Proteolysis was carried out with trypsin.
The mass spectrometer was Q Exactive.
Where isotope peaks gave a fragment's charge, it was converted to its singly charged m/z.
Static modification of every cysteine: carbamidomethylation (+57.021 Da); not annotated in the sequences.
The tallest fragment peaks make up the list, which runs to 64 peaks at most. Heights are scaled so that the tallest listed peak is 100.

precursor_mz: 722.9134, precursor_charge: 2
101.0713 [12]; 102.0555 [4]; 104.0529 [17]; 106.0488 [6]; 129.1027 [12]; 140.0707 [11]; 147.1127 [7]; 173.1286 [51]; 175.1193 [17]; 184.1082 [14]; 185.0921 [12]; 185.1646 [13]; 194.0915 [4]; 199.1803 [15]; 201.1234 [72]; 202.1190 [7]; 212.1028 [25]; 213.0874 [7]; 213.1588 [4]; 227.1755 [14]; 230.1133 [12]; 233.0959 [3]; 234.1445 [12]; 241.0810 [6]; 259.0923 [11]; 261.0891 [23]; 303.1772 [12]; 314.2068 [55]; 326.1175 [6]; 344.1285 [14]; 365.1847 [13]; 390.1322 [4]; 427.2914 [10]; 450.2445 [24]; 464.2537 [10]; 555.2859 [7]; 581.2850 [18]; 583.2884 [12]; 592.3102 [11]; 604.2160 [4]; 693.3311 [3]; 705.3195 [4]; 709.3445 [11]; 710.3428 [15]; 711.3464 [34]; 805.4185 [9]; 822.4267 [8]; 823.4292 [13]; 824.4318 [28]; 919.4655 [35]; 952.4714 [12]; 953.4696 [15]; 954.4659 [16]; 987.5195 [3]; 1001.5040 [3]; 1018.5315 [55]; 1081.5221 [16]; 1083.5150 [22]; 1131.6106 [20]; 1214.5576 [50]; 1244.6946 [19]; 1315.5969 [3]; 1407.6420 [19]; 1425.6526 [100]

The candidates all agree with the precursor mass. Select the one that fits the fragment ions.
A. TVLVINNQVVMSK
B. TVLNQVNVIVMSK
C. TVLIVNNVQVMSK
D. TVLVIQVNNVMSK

C
Series b and y, matched ions: 10 for A, 8 for B, 13 for C and 9 for D.

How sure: confident, 99%
Identified fragments:
b2 201.1234
b3 314.2068
y9 1018.5315
a2 173.1286
y8 919.4655
y10 1131.6106
y11 1244.6946
M immonium 104.0529
y3 365.1847
y2 234.1445
y1-18 129.1027
Q immonium 101.0713
y5 592.3102
y4 464.2537
b4 427.2914
y7 805.4185
y1 147.1127
y9-17 1001.5040